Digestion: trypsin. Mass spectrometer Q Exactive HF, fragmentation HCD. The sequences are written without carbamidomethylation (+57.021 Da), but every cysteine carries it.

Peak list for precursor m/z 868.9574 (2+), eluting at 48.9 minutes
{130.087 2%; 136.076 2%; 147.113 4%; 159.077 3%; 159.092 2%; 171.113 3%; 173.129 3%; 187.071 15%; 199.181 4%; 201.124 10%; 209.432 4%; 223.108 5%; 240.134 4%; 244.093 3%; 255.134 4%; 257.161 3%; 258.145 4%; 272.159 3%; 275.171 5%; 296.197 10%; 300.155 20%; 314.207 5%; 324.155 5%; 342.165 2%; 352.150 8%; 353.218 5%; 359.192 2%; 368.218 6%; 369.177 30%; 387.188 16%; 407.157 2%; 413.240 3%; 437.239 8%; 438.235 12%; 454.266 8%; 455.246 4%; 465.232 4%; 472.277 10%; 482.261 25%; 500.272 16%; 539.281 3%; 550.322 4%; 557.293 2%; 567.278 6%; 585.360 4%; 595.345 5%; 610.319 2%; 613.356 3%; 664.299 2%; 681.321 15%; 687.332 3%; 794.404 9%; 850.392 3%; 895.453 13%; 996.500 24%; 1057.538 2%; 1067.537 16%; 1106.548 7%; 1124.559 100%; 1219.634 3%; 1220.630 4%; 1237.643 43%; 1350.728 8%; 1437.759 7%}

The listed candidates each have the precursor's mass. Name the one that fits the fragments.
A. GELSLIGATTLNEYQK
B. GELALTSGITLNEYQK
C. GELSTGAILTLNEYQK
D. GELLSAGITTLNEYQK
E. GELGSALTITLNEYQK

Answer A: GELSLIGATTLNEYQK.

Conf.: confident, 99%
Peak assignments: 130.087 = y1-NH3; 136.076 = imm(Y); 147.113 = y1; 159.077 = a2; 171.113 = int. IG; 173.129 = int. LS-CO; 187.071 = b2; 201.124 = int. LS; 244.093 = int. NE; 257.161 = y2-H2O; 258.145 = y2-NH3; 272.159 = a3; 275.171 = y2; 296.197 = int. LSL-H2O; 300.155 = b3; 314.207 = int. LSL; 359.192 = a4; 369.177 = b4-H2O; 387.188 = b4; 407.157 = int. NEY; 438.235 = y3; 472.277 = a5; 482.261 = b5-H2O; 500.272 = b5; 567.278 = y4; 585.360 = a6; 595.345 = b6-H2O; 610.319 = y11-H2O²⁺; 613.356 = b6; 664.299 = y5-NH3; 681.321 = y5; 794.404 = y6; 895.453 = y7; 996.500 = y8; 1067.537 = y9; 1106.548 = y10-H2O; 1124.559 = y10; 1219.634 = y11-H2O; 1220.630 = y11-H2O M+1; 1237.643 = y11; 1350.728 = y12; 1437.759 = y13